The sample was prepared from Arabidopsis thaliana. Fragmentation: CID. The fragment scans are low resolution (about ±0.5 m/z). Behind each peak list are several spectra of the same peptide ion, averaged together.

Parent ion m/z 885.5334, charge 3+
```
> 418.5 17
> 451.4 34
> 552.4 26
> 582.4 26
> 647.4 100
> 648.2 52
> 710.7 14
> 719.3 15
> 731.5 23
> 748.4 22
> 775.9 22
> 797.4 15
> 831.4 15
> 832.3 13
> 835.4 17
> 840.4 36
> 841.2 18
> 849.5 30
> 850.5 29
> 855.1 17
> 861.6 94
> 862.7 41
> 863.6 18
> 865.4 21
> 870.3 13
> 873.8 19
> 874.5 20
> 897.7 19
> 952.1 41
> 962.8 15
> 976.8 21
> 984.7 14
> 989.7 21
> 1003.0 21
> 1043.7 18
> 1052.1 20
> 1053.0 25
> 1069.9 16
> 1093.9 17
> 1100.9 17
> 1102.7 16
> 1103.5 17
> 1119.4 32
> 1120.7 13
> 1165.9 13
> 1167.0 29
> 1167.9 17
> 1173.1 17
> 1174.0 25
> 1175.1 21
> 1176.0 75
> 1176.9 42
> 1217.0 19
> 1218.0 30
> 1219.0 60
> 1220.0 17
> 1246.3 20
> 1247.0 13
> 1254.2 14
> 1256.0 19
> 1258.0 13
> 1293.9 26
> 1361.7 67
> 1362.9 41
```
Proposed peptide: [+304.2054]-K[+304.2054]LVVDTTANQDPLVTK[+304.2054]
Confidence: confident
Runners-up: none
Modifications: an iTRAQ 8-plex tag on the N-terminus, an iTRAQ 8-plex tag on K1 and an iTRAQ 8-plex tag on K16; Theoretical neutral mass: 2653.5782 Da; Matched intensity: 22%; Backbone bonds with an ion: 8 of 15; Protein: Superoxide dismutase [Mn] 1, mitochondrial (MSD1, O81235); Position in protein: 166-181
Peak annotations: y1 = 451.4; y2 = 552.4; b5^2+ = 582.4; b8^2+ = 719.3; b9^2+ = 775.9; b10^2+ = 840.4; y5 = 861.6; y5 13C = 862.7; b11^2+ = 897.7; b13^2+ = 1003.0; b14^2+ = 1052.1; b15^2+ = 1102.7